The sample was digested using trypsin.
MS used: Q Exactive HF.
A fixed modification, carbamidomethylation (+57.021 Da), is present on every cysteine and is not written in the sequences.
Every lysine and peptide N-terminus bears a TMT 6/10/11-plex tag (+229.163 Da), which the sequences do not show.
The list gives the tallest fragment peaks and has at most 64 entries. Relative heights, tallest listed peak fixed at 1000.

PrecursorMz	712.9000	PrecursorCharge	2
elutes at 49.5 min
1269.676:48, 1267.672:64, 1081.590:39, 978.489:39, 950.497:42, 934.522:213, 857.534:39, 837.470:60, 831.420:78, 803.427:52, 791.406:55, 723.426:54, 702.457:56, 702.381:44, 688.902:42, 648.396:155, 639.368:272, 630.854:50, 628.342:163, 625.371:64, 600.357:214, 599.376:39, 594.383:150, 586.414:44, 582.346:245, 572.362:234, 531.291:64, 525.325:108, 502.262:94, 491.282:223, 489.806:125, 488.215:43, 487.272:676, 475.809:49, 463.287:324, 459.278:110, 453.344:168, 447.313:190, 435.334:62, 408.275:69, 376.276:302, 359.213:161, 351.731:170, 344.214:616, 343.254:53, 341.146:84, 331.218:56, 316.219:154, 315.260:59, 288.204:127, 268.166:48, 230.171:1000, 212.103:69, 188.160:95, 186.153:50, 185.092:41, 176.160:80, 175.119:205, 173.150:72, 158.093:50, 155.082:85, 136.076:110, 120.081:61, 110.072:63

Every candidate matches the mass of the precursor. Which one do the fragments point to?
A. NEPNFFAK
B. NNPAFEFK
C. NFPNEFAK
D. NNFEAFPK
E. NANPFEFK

The answer is C, NFPNEFAK. Ion types: b and y; matched: 7 for A, 3 for B, 12 for C, 3 for D and 3 for E.

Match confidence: 90%
What each peak is:
376.276  y1 +K
447.313  y2 +A
594.383  y3 +F
723.426  y4 +E
837.470  y5 +N
934.522  y6 +P
1081.590  y7 +F
344.214  b1 +N
491.282  b2 +F
702.381  b4 +PN
831.420  b5 +E
978.489  b6 +F
316.219  a1
463.287  a2
803.427  a5
950.497  a6
341.146  PNE internal
488.215  FPNE internal
120.081  imm. F
230.171  intact tag